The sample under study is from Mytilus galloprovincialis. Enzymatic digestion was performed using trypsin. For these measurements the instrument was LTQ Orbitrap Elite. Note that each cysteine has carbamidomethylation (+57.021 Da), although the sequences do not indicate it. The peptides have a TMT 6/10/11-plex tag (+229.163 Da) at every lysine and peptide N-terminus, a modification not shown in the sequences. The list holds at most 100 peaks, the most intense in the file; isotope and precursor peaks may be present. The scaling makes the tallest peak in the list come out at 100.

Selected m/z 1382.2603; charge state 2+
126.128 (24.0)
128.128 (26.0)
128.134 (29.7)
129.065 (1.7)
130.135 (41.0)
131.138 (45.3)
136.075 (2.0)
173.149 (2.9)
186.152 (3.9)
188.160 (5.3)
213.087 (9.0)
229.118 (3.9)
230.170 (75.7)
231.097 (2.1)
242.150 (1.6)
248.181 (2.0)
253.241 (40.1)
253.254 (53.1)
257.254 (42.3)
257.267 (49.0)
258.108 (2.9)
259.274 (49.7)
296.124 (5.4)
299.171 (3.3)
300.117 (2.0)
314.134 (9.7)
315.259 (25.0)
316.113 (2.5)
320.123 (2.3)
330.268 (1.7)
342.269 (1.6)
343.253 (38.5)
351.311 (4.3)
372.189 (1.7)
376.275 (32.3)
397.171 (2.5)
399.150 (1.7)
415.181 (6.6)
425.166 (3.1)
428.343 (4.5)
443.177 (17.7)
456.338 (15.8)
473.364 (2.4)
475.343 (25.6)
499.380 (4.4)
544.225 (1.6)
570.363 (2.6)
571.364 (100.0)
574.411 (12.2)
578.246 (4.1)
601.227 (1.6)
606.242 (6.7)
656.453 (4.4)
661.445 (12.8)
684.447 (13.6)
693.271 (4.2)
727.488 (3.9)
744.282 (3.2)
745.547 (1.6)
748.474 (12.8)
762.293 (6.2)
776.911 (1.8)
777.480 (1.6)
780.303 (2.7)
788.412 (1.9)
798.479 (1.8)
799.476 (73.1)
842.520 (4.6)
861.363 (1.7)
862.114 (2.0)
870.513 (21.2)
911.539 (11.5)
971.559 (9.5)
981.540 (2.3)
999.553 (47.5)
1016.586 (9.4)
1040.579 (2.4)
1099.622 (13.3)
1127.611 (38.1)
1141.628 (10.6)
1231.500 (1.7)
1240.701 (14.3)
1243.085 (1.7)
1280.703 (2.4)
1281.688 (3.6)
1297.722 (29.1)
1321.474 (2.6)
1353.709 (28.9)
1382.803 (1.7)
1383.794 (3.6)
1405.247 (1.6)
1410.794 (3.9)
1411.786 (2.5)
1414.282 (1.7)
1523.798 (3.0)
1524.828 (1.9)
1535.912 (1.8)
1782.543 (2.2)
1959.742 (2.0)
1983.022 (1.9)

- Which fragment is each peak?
  376.275 y1, 475.343 y2, 574.411 y3, 661.445 y4, 748.474 y5, 911.539 y6, 1040.579 y7, 1141.628 y8, 1353.709 y10, 343.253 b1, 456.338 b2, 571.364 b3, 684.447 b4, 799.476 b5, 870.513 b6, 999.553 b7, 1127.611 b8, 1240.701 b9, 1297.722 b10, 1410.794 b11, 981.540 b7-H2O, 315.259 a1, 428.343 a2, 656.453 a4, 842.520 a6, 971.559 a7, 1099.622 a8, 1382.803 a11, 213.087 internal-PD, 229.118 internal-LD, 231.097 internal-TE, 242.150 internal-QL, 258.108 internal-EQ, 296.124 internal-PDT-H2O, 299.171 internal-QLG, 314.134 internal-PDT, 316.113 internal-DAE, 415.181 internal-DIDA, 443.177 internal-PDTE, 606.242 internal-PDTEY, 693.271 internal-PDTEYS, 136.075 imm. Y, 230.170 cleaved tag, 126.128 reporter ion, 128.128 reporter ion, 128.134 reporter ion, 130.135 reporter ion, 131.138 reporter ion, 1411.786 b11 13C

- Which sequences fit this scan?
  LLDIDAEQLGIPDTEYSSVVK
Assignment confidence: very high, 99%
Other contenders: none

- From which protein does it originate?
  DNA sliding clamp PCNA (MGAL_10B035021, A0A8B6DWP9), residues 118 to 138.

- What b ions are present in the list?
  b1, b2, b3, b4, b5, b6, b7, b8, b9, b10 and b11.

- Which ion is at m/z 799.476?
  The peak at m/z 799.476 is assigned to b5, which represents the first 5 residues (LLDID), charge 1+.